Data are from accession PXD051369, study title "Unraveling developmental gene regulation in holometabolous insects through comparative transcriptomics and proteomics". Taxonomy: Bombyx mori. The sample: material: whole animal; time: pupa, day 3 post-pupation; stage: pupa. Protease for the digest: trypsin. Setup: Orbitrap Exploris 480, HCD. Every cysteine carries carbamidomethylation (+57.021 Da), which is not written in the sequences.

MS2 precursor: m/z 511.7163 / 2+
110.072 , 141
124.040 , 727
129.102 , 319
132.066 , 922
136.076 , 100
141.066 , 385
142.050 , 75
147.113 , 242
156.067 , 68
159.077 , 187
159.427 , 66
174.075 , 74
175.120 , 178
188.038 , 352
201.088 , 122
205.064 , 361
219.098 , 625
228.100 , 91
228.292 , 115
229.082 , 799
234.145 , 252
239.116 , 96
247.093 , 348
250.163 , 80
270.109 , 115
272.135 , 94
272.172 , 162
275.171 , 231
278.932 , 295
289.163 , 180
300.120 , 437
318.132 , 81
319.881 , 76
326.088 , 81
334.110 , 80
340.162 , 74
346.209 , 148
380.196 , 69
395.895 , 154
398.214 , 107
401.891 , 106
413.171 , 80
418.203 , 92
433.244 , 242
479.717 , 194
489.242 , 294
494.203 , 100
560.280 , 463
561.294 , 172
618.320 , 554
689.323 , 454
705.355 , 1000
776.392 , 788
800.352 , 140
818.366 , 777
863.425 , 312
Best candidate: GM(ox)EEAAENR, probability 99%
PTMs: oxidation on M2; Formula: C38H63N13O18S; Theoretical neutral mass: 1021.4135 Da; Bond coverage: 7 of 8; Observed mass: 1021.418 Da; Residues whose order the peaks leave open: G1-M2
Matched peaks: 175.120 y1 | 289.163 y2 | 418.203 y3 | 489.242 y4 | 560.280 y5 | 689.323 y6 | 818.366 y7 | 205.064 b2 | 334.110 b3 | 272.135 y2-NH3 | 800.352 y7-H2O | 141.066 b2-CH4SO | 270.109 b3-CH4SO | 479.717 precursor-CH4SO++